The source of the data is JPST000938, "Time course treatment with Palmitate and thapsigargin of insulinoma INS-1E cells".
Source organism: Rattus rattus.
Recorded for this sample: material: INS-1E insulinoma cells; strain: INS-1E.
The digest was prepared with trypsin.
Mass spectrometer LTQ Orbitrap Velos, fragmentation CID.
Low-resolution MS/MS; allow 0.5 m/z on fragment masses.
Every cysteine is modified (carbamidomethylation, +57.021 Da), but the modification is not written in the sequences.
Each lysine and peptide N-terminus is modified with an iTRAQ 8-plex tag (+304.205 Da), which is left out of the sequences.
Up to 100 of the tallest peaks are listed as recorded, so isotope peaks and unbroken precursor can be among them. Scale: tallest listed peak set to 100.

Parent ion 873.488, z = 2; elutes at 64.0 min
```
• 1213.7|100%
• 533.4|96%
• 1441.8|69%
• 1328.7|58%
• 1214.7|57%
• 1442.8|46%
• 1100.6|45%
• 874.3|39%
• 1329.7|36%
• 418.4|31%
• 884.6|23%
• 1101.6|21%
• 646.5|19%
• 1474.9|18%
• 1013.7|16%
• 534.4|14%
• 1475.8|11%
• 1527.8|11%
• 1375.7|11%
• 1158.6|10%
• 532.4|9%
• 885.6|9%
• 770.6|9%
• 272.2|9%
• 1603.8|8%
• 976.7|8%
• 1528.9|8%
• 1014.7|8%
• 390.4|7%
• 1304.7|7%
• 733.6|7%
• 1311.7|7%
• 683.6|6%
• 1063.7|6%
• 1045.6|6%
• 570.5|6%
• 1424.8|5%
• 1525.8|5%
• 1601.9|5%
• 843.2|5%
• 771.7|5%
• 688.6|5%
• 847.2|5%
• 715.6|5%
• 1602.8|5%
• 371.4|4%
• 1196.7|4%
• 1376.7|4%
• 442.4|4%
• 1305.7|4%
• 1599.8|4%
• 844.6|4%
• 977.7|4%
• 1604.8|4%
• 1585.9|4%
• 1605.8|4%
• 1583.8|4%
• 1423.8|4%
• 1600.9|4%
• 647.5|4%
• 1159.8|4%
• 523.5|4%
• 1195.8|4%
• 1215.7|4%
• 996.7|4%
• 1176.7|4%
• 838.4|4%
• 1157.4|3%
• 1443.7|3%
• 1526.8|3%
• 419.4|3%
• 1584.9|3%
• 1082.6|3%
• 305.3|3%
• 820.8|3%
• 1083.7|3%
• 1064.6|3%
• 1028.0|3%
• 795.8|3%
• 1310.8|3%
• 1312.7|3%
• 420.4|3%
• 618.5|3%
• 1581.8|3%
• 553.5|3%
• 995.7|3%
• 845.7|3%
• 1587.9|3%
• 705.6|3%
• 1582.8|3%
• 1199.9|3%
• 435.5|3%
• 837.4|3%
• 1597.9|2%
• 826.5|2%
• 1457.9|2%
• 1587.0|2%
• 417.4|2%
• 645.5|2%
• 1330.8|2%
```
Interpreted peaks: y_2 = 272.2; y_3 = 371.4; a_1 = 390.4; b_1 = 418.4; b_1 M+1 = 419.4; y_4 = 442.4; b_2 = 533.4; b_2 M+1 = 534.4; y_5 = 570.5; a_3 = 618.5; b_3 = 646.5; b_3 M+1 = 647.5; y_6 = 683.6; a_4 = 705.6; b_4-H2O = 715.6; b_4 = 733.6; y_7 = 770.6; y_7 M+1 = 771.7; b_5-H2O = 844.6; b_5-H2O M+1 = 845.7; y_8 = 884.6; y_8 M+1 = 885.6; b_6 = 976.7; b_6 M+1 = 977.7; y_9-H2O = 995.7; y_9 = 1013.7; y_9 M+1 = 1014.7; b_7-H2O = 1045.6; b_7 = 1063.7; b_7 M+1 = 1064.6; y_10-H2O = 1082.6; y_10 = 1100.6; y_10 M+1 = 1101.6; b_8-H2O = 1158.6; b_8 = 1176.7; y_11-H2O = 1195.8; y_11-NH3 = 1196.7; y_11 = 1213.7; y_11 M+1 = 1214.7; b_9 = 1304.7; b_9 M+1 = 1305.7; y_12-H2O = 1310.8; y_12-NH3 = 1311.7; y_12-NH3 M+1 = 1312.7; y_12 = 1328.7; y_12 M+1 = 1329.7; b_10 = 1375.7; b_10 M+1 = 1376.7; b_11-NH3 = 1457.9; b_11 = 1474.9; b_11 M+1 = 1475.8
Assignment: LDLSENSLQAVPR (confidence 0.99)
Share of listed intensity explained: 69%
Bonds covered: 11 of 12